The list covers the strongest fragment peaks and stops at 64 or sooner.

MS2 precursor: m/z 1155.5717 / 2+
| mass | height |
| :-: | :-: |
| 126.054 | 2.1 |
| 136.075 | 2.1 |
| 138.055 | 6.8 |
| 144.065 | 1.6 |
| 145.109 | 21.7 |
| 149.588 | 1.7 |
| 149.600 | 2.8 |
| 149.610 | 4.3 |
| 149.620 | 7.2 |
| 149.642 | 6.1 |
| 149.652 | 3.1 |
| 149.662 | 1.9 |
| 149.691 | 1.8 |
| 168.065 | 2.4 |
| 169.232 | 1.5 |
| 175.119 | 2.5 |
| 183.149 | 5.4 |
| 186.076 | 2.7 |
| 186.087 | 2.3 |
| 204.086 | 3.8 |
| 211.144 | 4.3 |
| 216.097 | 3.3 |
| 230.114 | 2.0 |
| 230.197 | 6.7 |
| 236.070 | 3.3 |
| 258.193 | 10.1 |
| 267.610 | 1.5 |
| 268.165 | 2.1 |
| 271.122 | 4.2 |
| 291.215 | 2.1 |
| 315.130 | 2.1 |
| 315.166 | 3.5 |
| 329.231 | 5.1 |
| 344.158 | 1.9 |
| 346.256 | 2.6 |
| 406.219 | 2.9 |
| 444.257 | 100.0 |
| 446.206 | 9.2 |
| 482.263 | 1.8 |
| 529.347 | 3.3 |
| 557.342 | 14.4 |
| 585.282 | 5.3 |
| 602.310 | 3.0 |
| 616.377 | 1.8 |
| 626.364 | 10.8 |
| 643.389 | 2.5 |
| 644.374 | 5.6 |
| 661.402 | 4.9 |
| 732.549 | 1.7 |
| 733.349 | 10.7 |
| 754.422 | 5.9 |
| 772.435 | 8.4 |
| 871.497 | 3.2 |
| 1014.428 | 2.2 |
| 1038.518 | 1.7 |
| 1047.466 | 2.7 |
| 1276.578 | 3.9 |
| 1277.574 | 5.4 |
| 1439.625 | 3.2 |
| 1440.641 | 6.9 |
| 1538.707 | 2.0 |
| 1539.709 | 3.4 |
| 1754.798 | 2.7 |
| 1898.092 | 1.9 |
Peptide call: [iTRAQ4plex]-IADISQVYTQNAEMRPLGC[Carbamidomethyl]
Probability correct: 99%
Could also be: none close
Molecular formula: C95[13C]3H160N27[15N]O32S2; Monoisotopic mass: 2309.1266 Da; Mass error: +1.0 ppm; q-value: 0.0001; Measured neutral mass: 2309.129 Da; Termini: one end was not made by the enzyme; Order not fixed by the main ion series: T9-Q10, N11-E13, P16-L17, G18-C19
What each peak is: b3 = 444.257, whole tag = 145.109, b4 = 557.342, b5-H2O = 626.364, y6 = 733.349, b1 = 258.193, y4 = 446.206, b6 = 772.435, a1 = 230.197, b6-H2O = 754.422, b5 = 644.374, int. PL-CO = 183.149, y11 isotope = 1277.574, y5-NH3 = 585.282, b2 = 329.231, int. PL = 211.144, y11 = 1276.578, int. SQV = 315.166, y13 isotope = 1539.709, y2 = 236.070, int. SQ = 216.097, a4 = 529.347, b7 = 871.497, y5 = 602.310, y9 = 1047.466, int. NA = 186.087, int. NAE = 315.130, int. PLG = 268.165, imm. Y = 136.075, y13 = 1538.707, int. TQ = 230.114, int. TQN = 344.158, a5 = 616.377

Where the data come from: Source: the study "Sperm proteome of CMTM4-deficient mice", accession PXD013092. The sample derives from Mus musculus. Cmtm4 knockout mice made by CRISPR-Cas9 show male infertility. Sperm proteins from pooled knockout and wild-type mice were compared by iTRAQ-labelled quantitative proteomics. Conditions of this sample: material: sperm; itraq mix: Cmtm4 knockout and wild type. Protein digestion was performed with trypsin. Instrument | Q Exactive.